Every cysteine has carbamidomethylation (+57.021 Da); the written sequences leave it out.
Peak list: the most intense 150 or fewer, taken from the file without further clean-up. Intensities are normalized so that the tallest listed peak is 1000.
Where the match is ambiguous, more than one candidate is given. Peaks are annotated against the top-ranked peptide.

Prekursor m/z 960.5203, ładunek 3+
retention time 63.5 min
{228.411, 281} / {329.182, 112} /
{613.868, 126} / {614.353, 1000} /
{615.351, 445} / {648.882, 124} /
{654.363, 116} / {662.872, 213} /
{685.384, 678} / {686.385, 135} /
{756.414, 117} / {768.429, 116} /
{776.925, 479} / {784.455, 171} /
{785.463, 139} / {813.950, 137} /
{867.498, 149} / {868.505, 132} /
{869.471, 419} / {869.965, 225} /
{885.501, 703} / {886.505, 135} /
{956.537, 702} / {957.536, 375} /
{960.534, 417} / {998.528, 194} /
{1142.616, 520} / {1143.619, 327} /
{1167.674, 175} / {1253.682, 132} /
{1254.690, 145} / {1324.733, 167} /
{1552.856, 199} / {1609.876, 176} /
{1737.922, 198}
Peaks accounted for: 614.353 -> y6 | 685.384 -> y7 | 784.455 -> y8 | 885.501 -> y9 | 956.537 -> y10 | 1142.616 -> y11 | 867.498 -> b8 | 1253.682 -> b11 | 1324.733 -> b12 | 662.872 -> b12^2 | 1552.856 -> b14 | 776.925 -> b14^2 | 1609.876 -> b15 | 1737.922 -> b16 | 869.471 -> b16^2 | 329.182 -> y3-18 | 998.528 -> y19-17^2 | 654.363 -> b12-17^2 | 615.351 -> y6+i | 686.385 -> y7+i | 785.463 -> y8+i | 868.505 -> b8+i | 869.965 -> b16^2+i | 886.505 -> y9+i | 957.536 -> y10+i | 1143.619 -> y11+i | 1254.690 -> b11+i
Best match: KVATVRPDWLSALDGQWATVAPAVEAK
Confidence: 90%
Also possible: n/a
Modifications: none
Calculated monoisotopic mass: 2878.5341 Da
Precursor error: +1.7 ppm
Matched intensity: 85%
Backbone bonds with an ion: 11 of 26
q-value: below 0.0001
From protein: 2-oxoglutarate dehydrogenase E1 component (sucA, A0A0H3C4B5)
Position in protein: 71-97
Protein's organism: Caulobacter vibrioides
Stretches of unproven order: K1-D8, W9-S11, L13-D14, P22-K27

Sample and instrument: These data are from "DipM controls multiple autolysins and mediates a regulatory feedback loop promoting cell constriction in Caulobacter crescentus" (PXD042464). Sampled organism(s): Caulobacter vibrioides. Conditions of this sample: strain: NA1000 derivative; material: cells; extract: anti-FLAG co-immunoprecipitation after formaldehyde crosslinking. Enzyme: trypsin. The instrument in this experiment was Q Exactive Plus; ions were fragmented by HCD.